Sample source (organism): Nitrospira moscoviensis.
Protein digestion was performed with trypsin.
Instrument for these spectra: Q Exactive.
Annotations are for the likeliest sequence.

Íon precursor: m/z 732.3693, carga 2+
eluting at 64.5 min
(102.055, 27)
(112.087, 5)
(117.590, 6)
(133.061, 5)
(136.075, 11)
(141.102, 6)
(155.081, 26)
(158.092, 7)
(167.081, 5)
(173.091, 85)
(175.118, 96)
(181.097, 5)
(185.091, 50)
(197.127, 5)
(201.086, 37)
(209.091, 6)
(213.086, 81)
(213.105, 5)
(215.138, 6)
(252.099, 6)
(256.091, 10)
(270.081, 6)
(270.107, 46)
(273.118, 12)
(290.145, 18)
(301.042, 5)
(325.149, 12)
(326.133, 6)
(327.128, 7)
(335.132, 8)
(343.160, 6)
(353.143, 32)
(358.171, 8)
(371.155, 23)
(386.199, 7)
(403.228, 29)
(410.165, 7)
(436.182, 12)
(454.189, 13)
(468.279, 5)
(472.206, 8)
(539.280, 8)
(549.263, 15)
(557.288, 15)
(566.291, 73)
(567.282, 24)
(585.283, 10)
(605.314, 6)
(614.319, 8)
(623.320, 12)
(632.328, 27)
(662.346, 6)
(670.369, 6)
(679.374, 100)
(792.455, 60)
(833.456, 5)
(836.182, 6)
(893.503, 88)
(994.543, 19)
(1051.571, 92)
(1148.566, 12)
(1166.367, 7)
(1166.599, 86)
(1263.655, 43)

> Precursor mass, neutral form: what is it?
1462.724 Da, where the mass equals 2 times (m/z − 1.00728).

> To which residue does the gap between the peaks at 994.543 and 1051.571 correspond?
The residue matching the gap of 57.028 is glycine (G), residue mass 57.021.

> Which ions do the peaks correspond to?
102.06 (imm(E)); 112.09 (imm(R-17)); 136.08 (imm(Y)); 158.09 (y1-17); 173.09 (a2); 175.12 (y1); 185.09 (internal PD-28); 197.13 (internal TL-18); 201.09 (b2); 213.09 (internal PD); 215.14 (internal TL); 270.11 (internal PDG); 273.12 (y2-17); 290.15 (y2); 371.16 (internal PDGT); 386.20 (y3-17); 403.23 (y3); 549.26 (y4-17); 566.29 (y4); 585.28 (internal PDGTTL); 623.32 (y11-18(2+)); 632.33 (y11(2+)); 662.35 (y5-17); 679.37 (y5); 792.46 (y6); 893.50 (y7); 994.54 (y8); 1051.57 (y9); 1166.60 (y10); 1263.66 (y11)

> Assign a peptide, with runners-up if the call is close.
AEPDGTTLLYIDR (99%)

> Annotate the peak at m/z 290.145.
m/z 290.145 is identified as y2, representing the last 2 residues (DR), charge 1+.

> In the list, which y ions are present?
y1, y2, y3, y4, y5, y6, y7, y8, y9, y10 and y11.

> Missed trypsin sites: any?
Count: 0.